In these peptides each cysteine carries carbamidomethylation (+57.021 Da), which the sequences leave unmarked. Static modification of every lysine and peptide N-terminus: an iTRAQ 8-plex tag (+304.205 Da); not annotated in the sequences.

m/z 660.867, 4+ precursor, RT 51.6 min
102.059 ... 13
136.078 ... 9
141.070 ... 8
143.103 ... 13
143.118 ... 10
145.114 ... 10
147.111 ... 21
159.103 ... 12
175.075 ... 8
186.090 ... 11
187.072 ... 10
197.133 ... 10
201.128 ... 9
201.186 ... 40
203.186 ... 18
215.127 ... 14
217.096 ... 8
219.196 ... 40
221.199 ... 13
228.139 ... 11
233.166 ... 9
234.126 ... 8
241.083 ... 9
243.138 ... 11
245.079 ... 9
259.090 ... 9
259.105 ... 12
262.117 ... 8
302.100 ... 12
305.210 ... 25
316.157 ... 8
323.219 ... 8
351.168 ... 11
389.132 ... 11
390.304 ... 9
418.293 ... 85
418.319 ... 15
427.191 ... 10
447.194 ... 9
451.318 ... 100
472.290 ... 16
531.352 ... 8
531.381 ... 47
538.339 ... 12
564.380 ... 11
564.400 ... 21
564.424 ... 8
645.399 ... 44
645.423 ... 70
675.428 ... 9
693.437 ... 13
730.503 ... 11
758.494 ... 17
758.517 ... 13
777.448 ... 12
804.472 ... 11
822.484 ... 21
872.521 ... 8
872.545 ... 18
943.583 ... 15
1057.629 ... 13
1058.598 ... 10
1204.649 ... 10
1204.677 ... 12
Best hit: LLNINANFISDEGIEELK
Reliability: 99%
Chemical formula: C104[13C]14H194N28[15N]2O37; Calculated monoisotopic mass: 2639.4632 Da; Share of listed intensity explained: 48%; Observed mass: 2639.439 Da; Order taken from the database: I9-I14
Peak identities: [(187.072, "internal EG"), (259.090, "internal EE"), (262.117, "internal NF"), (305.210, "cleaved tag"), (389.132, "internal SDEG"), (390.304, "a1"), (418.293, "b1"), (447.194, "internal NANF"), (451.318, "y1"), (531.381, "b2"), (564.400, "y2"), (645.423, "b3"), (675.428, "y3-H2O"), (693.437, "y3"), (758.517, "b4"), (804.472, "y4-H2O"), (822.484, "y4"), (872.545, "b5"), (943.583, "b6"), (1057.629, "b7"), (1204.677, "b8")]

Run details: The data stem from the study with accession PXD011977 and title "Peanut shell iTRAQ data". Sample species: Arachis hypogaea. The sample: run type: fraction series; material: shell; extract: high-pH reversed-phase peptide fraction; itraq channels: mixed treatment conditions. Digestion was done with trypsin. Acquisition was done on TripleTOF 5600.